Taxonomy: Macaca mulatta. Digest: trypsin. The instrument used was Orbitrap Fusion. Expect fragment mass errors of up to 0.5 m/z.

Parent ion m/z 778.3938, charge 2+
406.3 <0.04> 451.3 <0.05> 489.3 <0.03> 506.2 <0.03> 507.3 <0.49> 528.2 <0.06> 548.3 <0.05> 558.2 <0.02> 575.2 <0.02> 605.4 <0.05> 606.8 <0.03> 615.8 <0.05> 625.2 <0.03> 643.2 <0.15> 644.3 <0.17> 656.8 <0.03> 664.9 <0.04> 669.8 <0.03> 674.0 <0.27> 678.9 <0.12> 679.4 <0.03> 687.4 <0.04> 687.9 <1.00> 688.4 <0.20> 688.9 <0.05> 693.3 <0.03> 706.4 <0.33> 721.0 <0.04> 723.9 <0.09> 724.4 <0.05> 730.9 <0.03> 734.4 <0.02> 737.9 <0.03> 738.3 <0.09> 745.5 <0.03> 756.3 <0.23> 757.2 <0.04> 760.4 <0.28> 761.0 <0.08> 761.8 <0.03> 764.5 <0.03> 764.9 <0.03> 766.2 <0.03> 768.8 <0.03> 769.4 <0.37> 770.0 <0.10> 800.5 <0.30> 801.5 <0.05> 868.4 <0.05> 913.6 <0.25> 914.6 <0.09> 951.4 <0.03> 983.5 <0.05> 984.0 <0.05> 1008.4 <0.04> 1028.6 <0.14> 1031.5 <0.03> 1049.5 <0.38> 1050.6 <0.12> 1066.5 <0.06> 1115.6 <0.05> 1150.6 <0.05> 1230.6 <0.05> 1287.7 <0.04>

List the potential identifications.
(+304.21)-TTPPVLDSDGSY
Certainty: firm, 99%
Competing matches: none

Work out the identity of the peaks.
507.3 [b2+], 1049.5 [y10+], 769.4 [parent-H2O++], 800.5 [b5+], 913.6 [b6+], 756.3 [y7+], 643.2 [y6+], 1028.6 [b7+], 1050.6 [y10+ iso1], 914.6 [b6+ iso1], 738.3 [y7-H2O+], 528.2 [y5+], 1230.6 [b9+], 801.5 [b5+ iso1], 1150.6 [y11+], 1115.6 [b8+], 757.2 [y7+ iso1], 406.3 [b1+], 1287.7 [b10+], 625.2 [y6-H2O+], 489.3 [b2-H2O+], 1031.5 [y10-H2O+]

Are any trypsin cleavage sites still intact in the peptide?
Count: 0.

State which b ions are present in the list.
b1, b2, b5, b6, b7, b8, b9 and b10.

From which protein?
Ig-like domain-containing protein (F7HL06), residues 310 to 321 (shared; other genes: 10).